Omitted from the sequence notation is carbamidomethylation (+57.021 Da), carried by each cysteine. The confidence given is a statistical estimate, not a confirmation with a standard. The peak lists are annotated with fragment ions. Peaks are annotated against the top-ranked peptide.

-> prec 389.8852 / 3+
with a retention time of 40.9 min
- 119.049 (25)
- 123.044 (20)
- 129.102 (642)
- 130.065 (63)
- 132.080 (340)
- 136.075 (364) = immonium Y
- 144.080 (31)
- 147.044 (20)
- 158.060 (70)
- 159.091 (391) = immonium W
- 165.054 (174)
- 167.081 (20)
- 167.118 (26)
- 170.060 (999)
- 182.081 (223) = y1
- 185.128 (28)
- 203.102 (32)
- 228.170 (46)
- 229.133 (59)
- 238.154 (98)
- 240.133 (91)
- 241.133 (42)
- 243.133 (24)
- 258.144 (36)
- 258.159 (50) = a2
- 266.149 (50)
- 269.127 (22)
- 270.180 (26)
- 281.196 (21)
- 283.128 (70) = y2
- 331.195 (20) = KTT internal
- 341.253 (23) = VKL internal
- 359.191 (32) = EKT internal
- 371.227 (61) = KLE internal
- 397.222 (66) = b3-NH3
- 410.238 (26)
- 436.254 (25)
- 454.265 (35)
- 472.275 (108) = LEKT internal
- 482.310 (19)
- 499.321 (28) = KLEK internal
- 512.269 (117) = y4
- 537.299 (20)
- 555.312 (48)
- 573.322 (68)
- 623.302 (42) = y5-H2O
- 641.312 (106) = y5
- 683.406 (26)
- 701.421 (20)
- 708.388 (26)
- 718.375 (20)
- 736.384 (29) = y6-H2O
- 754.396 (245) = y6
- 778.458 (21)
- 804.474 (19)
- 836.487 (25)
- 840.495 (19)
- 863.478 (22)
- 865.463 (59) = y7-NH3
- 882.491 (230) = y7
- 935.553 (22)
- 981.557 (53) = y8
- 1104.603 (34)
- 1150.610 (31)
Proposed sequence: WVKLEKTTY 99%
PTMs: none | Chemical formula: C56H86N12O15 | Calculated mass: 1166.6336 Da | Share of listed intensity explained: 40% | Bond coverage: 7 of 8 | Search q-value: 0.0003 | Precursor neutral mass: 1166.634 Da | Stretches of unproven order: K6-T7

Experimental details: The study looks for mycobacterial peptides presented by HLA molecules on THP-1 macrophages infected with BCG, to find new tuberculosis vaccine antigens. HLA class I (W6/32) peptides were eluted from infected cells under several conditions (live or heat-killed BCG, with or without IFN-gamma plus anti-IL10, harvested at 1 or 7 days). Each sample was split into two HPLC fraction pools. Experimental condition: organism: Homo sapiens infected with Mycobacterium bovis BCG; strain: THP-1; material: macrophage-like cells (PMA-differentiated); treatment: infection with BCG-GFP; extract: HLA class I-bound peptides (W6/32 immunoprecipitation); fraction: pooled odd HPLC fractions. Enzyme field: none; sample not digested. Spectra were acquired on Orbitrap Fusion Lumos.